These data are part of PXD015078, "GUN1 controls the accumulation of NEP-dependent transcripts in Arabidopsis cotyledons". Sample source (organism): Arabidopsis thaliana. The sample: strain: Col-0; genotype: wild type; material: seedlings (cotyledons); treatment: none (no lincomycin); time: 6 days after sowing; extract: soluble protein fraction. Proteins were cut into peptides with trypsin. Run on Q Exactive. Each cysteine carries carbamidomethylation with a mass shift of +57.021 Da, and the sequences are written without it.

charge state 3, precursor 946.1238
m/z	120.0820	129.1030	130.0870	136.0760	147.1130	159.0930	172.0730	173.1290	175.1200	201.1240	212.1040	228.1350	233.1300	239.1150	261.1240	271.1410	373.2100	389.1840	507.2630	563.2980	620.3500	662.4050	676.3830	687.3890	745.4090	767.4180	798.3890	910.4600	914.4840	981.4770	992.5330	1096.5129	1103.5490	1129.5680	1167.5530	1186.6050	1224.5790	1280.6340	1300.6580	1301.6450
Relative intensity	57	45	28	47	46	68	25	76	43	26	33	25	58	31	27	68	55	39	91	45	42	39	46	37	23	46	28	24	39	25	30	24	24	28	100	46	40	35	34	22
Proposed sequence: HTGPGILSM[+15.9949]AN[+0.9840]AGPNTNGSQFFICTVK - very strong
Calculated mass: 2835.3320 Da | Precursor mass error: +6.2 ppm | Explained intensity: 68% | Bonds covered: 16 of 26 | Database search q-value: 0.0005
Ions assigned: 1167.5530 b12 | 507.2630 y4 | 173.1290 internal LS-28 | 120.0820 imm. F | 373.2100 b8-18(2+) | 767.4180 y6 | 676.3830 b7 | 1186.6050 y10 | 147.1130 y1 | 563.2980 b6 | 129.1030 y1-18 | 620.3500 y5 | 1224.5790 b13 | 914.4840 y7 | 1300.6580 y11 | 212.1040 internal PN | 239.1150 b2 | 798.3890 y14-17(2+) | 130.0870 y1-17 | 1129.5680 y9 | 201.1240 internal LS | 172.0730 internal NG | 981.4770 b10 | 1103.5490 b12-64 | 1096.5129 b11 | 910.4600 b9 | 745.4090 b8-18